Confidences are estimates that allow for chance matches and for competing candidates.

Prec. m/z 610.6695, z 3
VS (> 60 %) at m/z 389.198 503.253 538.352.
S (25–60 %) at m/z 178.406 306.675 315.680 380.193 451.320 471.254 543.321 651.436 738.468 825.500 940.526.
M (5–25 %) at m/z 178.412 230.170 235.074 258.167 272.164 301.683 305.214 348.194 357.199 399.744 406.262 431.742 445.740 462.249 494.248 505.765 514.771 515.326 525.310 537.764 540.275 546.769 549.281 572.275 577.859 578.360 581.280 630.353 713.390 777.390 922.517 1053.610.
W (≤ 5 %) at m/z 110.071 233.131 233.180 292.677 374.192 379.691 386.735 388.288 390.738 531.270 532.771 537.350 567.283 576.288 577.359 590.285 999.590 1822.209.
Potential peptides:
* [TMTpro]-THSM[Oxidation]IDSSLSK[TMTpro] - very strong
Formula: C65[13C]14H134N16[15N]4O26S | Theoretical neutral mass: 1828.9850 Da | Mass error: +0.9 ppm | Explained intensity: 69% | Protein: Amphiregulin (AREG, P15514) | Protein positions: 188-198 | Taxon: Homo sapiens | Order taken from the database: none
Interpreted peaks: 110.071 [imm. H], 235.074 [SM[Oxidation] internal], 272.164 [b_2²⁺], 305.214 [intact tag], 306.675 [b_3-H2O²⁺], 315.680 [b_3²⁺], 380.193 [b_4-H2O²⁺], 389.198 [b_4²⁺], 406.262 [b_1], 445.740 [b_5²⁺], 451.320 [y_1], 462.249 [y_6-NH3²⁺], 494.248 [b_6-H2O²⁺], 503.253 [b_6²⁺], 515.326 [a_2], 525.310 [b_2-H2O], 537.764 [b_7-H2O²⁺], 538.352 [y_2], 543.321 [b_2], 546.769 [b_7²⁺], 581.280 [b_8-H2O²⁺], 590.285 [b_8²⁺], 630.353 [b_3], 651.436 [y_3], 713.390 [b_4-CH4SO], 738.468 [y_4], 777.390 [b_4], 825.500 [y_5], 922.517 [y_6-H2O], 940.526 [y_6], 1053.610 [y_7]

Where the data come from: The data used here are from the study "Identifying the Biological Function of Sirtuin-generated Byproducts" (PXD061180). Sample source (organism): Homo sapiens. Sample conditions: strain: HCT116; material: cell lysate; extract: soluble fraction after 48-58 °C heat gradient; multiplexed treatments: water control, O-acetyl-ADP-ribose, ADP-ribose, nicotinamide, NAD, AMP (1 mM each). Digestion: trypsin. The measurements used Orbitrap Fusion Lumos as the mass spectrometer and HCD for fragmentation.